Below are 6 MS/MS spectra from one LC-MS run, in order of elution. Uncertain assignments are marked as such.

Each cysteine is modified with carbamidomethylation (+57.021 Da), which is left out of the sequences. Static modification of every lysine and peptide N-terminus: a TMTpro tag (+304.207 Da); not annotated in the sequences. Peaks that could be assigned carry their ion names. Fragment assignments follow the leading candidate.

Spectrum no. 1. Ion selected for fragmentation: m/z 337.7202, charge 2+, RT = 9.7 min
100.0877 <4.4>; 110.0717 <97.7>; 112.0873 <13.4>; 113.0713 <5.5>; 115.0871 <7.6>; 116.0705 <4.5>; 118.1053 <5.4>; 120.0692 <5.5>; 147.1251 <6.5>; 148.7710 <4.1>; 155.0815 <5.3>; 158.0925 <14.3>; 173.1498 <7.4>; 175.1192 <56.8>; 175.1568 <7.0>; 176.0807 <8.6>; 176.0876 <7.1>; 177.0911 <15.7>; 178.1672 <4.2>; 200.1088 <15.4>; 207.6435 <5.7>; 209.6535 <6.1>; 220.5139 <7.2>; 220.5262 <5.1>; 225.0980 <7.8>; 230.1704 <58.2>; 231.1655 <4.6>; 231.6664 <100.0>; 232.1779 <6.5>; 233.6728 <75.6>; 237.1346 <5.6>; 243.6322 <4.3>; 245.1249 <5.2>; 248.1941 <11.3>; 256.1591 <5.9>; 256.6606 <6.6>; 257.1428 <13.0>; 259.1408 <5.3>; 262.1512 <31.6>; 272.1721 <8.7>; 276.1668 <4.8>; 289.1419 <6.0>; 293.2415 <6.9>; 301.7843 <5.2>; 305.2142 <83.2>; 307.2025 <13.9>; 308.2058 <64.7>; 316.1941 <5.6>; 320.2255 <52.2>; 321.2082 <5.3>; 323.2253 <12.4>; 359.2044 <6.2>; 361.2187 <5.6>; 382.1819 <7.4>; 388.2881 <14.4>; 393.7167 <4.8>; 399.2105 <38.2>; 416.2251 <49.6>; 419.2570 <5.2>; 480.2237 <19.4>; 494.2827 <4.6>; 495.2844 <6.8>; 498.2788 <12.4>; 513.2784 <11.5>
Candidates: no reliable match
Precursor neutral mass: 673.426 Da

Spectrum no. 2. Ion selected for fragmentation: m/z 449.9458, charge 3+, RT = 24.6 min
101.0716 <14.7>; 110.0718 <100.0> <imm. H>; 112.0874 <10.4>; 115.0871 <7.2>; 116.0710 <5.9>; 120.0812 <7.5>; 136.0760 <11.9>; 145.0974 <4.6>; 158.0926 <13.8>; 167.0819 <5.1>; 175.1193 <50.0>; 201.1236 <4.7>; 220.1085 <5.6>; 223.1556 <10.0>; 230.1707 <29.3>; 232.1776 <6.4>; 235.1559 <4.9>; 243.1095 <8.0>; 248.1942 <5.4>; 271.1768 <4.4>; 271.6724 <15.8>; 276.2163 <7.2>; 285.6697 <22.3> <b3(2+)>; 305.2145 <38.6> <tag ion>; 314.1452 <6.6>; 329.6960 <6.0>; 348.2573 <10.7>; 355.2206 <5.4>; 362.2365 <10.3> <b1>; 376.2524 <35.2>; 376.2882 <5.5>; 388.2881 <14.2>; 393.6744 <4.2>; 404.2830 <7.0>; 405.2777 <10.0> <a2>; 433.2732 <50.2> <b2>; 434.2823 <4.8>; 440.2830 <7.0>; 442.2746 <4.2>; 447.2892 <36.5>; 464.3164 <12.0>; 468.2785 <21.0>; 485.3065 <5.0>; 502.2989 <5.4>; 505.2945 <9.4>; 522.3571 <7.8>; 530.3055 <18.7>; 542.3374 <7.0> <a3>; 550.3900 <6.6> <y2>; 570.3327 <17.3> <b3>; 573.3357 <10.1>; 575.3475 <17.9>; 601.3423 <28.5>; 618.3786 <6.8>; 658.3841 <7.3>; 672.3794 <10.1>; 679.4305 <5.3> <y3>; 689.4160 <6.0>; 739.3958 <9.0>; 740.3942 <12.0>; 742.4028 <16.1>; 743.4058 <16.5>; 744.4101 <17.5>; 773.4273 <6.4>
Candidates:
1. GAHVEVK | 0.35
Precursor neutral mass: 1346.816 Da

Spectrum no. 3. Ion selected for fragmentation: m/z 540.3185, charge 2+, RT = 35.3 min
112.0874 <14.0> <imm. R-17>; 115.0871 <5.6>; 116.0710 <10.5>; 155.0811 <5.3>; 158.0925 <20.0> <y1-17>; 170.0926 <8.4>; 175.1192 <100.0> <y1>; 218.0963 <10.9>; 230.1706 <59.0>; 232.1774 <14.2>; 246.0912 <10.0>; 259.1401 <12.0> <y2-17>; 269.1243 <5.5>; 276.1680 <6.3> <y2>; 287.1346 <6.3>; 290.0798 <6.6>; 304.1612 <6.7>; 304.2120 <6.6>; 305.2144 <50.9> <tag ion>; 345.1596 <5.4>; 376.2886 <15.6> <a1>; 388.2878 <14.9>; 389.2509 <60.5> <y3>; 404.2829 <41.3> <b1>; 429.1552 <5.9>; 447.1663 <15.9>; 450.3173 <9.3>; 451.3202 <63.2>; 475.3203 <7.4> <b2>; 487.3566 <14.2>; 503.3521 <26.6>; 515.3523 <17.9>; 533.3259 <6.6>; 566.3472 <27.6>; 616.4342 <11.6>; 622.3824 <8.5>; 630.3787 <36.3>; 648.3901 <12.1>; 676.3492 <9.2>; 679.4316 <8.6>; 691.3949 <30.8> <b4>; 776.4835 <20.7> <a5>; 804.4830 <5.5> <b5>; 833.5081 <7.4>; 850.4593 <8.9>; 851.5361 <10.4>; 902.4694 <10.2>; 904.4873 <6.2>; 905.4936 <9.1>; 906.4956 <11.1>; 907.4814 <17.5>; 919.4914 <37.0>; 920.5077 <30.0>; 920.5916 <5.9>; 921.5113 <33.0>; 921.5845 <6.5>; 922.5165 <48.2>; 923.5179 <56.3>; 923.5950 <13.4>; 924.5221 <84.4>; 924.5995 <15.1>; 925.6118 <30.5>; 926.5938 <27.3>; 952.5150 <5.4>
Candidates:
1. VATDLTR | 0.65
Precursor neutral mass: 1078.622 Da

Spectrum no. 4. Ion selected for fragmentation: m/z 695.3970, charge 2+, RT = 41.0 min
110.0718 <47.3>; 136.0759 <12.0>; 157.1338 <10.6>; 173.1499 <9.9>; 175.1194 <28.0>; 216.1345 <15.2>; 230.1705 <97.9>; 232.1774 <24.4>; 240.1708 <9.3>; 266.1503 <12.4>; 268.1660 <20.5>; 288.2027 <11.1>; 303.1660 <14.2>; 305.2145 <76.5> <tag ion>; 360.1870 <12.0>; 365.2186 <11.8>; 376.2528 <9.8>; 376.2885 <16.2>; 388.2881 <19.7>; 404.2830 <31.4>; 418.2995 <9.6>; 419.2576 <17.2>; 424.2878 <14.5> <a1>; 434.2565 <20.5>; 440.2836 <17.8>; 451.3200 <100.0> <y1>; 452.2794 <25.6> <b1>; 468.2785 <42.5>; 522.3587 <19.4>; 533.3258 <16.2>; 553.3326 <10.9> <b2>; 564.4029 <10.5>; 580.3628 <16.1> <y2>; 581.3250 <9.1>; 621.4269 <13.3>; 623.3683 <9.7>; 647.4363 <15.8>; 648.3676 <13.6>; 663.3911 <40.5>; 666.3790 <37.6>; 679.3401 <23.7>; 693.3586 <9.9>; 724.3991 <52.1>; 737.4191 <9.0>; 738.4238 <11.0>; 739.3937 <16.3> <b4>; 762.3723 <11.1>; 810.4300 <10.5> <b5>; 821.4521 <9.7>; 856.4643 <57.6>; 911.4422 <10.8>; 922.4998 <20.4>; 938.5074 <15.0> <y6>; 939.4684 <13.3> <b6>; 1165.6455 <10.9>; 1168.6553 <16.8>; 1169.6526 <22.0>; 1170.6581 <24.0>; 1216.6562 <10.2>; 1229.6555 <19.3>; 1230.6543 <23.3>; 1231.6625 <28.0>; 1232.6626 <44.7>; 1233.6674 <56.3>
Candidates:
1. FTGEAEK | 0.50
Precursor neutral mass: 1388.779 Da

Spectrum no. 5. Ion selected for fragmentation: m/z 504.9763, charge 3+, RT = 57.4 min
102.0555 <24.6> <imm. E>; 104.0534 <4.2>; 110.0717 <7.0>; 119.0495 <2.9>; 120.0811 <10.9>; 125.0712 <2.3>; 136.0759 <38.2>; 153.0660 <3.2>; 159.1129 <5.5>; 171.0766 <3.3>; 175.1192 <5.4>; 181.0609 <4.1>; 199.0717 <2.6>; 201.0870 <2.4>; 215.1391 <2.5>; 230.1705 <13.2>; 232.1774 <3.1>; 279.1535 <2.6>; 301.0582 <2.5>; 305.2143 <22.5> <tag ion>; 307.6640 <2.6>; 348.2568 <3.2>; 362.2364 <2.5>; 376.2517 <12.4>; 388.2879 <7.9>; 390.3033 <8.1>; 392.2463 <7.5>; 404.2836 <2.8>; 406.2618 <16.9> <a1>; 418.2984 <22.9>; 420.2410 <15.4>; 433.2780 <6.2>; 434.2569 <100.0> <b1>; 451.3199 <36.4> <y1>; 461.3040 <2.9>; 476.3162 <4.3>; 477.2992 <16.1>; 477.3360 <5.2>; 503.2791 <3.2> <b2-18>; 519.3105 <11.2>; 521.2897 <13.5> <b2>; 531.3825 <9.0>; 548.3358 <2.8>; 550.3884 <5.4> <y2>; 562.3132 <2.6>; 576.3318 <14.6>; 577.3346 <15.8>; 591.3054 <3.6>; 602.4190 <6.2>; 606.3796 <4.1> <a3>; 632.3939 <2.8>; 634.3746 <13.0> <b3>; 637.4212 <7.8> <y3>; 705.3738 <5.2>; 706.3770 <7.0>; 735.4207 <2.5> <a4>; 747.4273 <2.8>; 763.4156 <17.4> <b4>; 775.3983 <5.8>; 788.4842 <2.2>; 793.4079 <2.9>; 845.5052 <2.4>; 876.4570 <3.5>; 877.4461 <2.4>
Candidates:
1. ESIEISVK | 0.95
Mods: only the fixed ones
Theoretical neutral mass: 1511.9056 Da
Matched intensity: 44%
Bonds covered: 7 of 7
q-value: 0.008
Precursor neutral mass: 1511.907 Da
Order not fixed by the main ion series: none

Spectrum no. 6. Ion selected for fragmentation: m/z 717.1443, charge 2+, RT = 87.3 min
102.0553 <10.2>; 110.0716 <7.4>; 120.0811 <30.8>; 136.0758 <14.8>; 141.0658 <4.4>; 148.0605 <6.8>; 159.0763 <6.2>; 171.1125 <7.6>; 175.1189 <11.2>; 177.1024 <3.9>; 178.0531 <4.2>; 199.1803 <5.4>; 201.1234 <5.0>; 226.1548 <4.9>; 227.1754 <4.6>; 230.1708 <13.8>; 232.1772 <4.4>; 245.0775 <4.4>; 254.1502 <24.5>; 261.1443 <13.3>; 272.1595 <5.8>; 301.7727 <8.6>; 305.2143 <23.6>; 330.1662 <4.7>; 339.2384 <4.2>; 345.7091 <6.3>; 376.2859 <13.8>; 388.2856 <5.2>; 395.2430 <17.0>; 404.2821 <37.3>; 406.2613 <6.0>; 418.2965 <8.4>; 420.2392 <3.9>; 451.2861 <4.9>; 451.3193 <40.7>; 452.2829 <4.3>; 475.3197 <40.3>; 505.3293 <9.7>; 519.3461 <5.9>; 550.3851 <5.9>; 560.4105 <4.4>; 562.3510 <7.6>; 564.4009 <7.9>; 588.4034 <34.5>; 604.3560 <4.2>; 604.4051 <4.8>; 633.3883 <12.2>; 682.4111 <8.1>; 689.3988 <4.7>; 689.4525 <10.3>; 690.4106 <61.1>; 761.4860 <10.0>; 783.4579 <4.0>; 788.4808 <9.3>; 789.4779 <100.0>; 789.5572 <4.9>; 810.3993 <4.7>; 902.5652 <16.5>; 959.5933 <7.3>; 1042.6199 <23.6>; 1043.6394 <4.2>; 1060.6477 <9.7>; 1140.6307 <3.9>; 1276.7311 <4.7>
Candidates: unassigned
Precursor neutral mass: 1432.274 Da
Seems to contain ions of: TVGAGVIGTILE, 2+, precursor 717.43. Ions: 148.0605: y1; 261.1443: y2; 505.3293: b2; 562.3510: b3; 633.3883: b4; 690.4106: b5; 789.4779: b6; 902.5652: b7

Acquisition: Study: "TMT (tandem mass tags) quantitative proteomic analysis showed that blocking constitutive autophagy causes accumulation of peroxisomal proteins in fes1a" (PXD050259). Source species: Arabidopsis thaliana. Conditions of this sample: material: seedlings; medium: MS solid medium. Peptides were generated by digestion with trypsin. Run on Q Exactive HF, fragmented with HCD.